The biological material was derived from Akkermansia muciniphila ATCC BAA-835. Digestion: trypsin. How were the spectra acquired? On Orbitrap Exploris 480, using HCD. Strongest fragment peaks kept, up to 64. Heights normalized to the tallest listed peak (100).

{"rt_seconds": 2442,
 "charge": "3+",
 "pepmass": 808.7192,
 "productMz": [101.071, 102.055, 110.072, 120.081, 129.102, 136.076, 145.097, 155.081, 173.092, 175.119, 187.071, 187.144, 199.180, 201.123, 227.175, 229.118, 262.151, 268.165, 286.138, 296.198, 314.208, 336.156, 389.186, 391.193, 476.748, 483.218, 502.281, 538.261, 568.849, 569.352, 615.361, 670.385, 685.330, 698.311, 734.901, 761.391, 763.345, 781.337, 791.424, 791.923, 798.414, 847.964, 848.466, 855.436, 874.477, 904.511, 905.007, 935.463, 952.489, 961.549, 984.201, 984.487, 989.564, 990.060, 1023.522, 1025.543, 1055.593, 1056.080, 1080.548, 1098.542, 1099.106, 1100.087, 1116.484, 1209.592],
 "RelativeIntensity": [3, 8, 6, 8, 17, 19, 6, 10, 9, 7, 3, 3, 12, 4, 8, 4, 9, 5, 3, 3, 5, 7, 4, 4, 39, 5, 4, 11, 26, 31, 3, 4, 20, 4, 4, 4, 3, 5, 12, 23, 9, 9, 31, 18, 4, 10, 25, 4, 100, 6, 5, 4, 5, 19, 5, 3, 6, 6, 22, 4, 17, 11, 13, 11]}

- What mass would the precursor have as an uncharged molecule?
  A neutral mass of 2423.136 Da follows from (m/z − 1.00728) × 3.

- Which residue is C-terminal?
  R = arginine.

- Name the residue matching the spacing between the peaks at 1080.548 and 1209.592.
  Gap of 129.044 observed, consistent with residue mass 129.043 for glutamate (E).

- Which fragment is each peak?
  y1 175.119; y2 262.151; y3 391.193; y4 538.261; y5 685.330; y6 798.414; y7 855.436; y8 952.489; y8++ 476.748; y9 1023.522; y10 1080.548; y11 1209.592; b2 173.092; b3 336.156; b6 698.311; b10 1116.484; y8-NH3 935.463; b2-H2O 155.081; a2 145.097; EG internal 187.071; VE-CO internal 201.123; VE internal 229.118; PGL internal 268.165; VEG internal 286.138; imm. E 102.055; imm. F 120.081; imm. Y 136.076

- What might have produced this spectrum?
  TAYFNTTTTDVEGAPGLFFESR, 0.99

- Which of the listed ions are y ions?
  y1, y2, y3, y4, y5, y6, y7, y8, y9, y10 and y11.

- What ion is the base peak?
  m/z 952.489 is y8: the last 8 residues (PGLFFESR), charge 1+.